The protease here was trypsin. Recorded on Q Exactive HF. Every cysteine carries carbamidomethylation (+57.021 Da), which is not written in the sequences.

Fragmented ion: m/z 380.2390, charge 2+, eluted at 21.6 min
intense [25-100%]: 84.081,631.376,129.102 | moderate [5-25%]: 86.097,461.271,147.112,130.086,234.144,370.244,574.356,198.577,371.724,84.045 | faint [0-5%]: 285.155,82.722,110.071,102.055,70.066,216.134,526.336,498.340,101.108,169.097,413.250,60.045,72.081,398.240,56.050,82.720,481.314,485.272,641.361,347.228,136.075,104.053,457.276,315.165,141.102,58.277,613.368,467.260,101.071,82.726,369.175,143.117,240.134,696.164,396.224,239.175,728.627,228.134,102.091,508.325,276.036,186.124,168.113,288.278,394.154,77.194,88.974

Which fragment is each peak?
147.112 (y1) | 234.144 (y2) | 347.228 (y3) | 461.271 (y5) | 574.356 (y6) | 631.376 (y7) | 186.124 (b2) | 413.250 (b5) | 526.336 (b6) | 613.368 (b7) | 129.102 (y1-H2O) | 130.086 (y1-NH3) | 216.134 (y2-H2O) | 168.113 (b2-H2O) | 169.097 (b2-NH3) | 396.224 (b5-NH3) | 508.325 (b6-H2O) | 101.108 (a1) | 498.340 (a6) | 371.724 (parent-NH3²⁺) | 228.134 (internal GLG) | 285.155 (internal GLGG) | 315.165 (internal GGLS) | 60.045 (imm(S)) | 84.081 (imm(K-NH3)) | 86.097 (imm(L/I))

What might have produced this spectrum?
KGLGGLSK (99%)

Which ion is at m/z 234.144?
m/z 234.144, ion y2, the last 2 residues (SK), charge 1+.

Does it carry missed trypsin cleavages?
1 left uncut: after K1.

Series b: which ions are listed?
b2, b5, b6 and b7.